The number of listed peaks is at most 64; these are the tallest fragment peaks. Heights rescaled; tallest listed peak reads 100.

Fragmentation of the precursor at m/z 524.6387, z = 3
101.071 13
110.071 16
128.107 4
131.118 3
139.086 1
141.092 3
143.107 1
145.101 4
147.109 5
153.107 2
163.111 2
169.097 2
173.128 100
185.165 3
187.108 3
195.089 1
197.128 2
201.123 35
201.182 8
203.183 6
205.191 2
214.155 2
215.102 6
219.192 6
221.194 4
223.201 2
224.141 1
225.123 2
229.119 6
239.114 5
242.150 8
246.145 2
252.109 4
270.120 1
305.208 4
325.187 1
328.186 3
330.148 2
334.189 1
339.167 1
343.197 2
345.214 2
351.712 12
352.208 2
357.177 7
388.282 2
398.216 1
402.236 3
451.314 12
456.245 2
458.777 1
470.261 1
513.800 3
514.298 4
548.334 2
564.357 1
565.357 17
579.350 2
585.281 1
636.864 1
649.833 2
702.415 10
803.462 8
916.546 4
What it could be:
1. SLVDLQLTHNK(+304.21) [99%]
Mods: an iTRAQ 8-plex tag on K11 | Elemental formula: C62[13C]7H118N19[15N]O21 | Theoretical neutral mass: 1570.8986 Da | Bonds covered: 8 of 10 | Precursor neutral mass: 1570.894 Da
Fragment assignments:
173.128: a2
201.123: b2
565.357: y2
110.071: imm. H
101.071: imm. Q
451.314: y1
351.712: y3²⁺
702.415: y3
242.150: LQ internal
803.462: y4
357.177: DLQ internal
215.102: VD internal
229.119: DL internal
239.114: TH internal
305.208: tag ion
514.298: y6-NH3²⁺
916.546: y5
252.109: HN internal
513.800: y6-H2O²⁺
402.236: y4²⁺
328.186: LVD internal
187.108: VD-CO internal
214.155: LQ-CO internal
548.334: y2-NH3
456.245: VDLQ internal
579.350: y7²⁺
343.197: y3-NH3²⁺
458.777: y5²⁺
470.261: DLQL internal
636.864: y8²⁺

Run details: Organism of origin: Capra hircus. Proteins were subjected to digestion with trypsin. Spectra were acquired on Q Exactive HF.